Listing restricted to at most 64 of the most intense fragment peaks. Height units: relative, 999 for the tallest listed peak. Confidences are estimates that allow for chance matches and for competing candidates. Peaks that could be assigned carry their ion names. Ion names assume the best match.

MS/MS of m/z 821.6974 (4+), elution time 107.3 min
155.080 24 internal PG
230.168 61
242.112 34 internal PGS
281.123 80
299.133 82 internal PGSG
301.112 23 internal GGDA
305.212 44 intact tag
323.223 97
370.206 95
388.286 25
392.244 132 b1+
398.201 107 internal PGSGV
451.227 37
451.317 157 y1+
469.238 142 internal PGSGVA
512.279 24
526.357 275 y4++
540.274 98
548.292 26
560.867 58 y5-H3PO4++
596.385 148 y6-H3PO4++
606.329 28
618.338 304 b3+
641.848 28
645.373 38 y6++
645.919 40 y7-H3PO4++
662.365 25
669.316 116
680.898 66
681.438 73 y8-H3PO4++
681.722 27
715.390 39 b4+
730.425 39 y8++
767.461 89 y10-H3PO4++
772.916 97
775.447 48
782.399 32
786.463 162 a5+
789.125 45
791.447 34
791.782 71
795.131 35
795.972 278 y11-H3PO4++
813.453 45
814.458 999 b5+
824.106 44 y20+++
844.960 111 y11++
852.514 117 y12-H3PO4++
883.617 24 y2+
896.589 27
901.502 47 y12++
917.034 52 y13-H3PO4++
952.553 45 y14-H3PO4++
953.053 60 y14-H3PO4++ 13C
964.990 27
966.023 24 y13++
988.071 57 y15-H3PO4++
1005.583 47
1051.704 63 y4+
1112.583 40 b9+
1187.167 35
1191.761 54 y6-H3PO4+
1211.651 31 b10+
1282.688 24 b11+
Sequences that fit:
  (tmtpro)-SPEPVPGSGVAAEIGGDAVAS(ph)PAK(tmtpro)K(tmtpro) | almost certain, 99%
Modified residues: a TMTpro tag on the N-terminus, phosphorylation on S21, a TMTpro tag on K24 and a TMTpro tag on K25; Molecular formula: C123[13C]21H239N30[15N]6O47P; Error: -2.4 ppm; Explained intensity: 75%; Cleavages seen: 15 of 24; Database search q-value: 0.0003; Stretches of unproven order: P2-E3, P6-G9, G15-D17, A18-V19, A20-S21, P22-A23

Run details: Experimental condition: fraction: 1. Digestion was done with trypsin. Fragment ions were generated by HCD.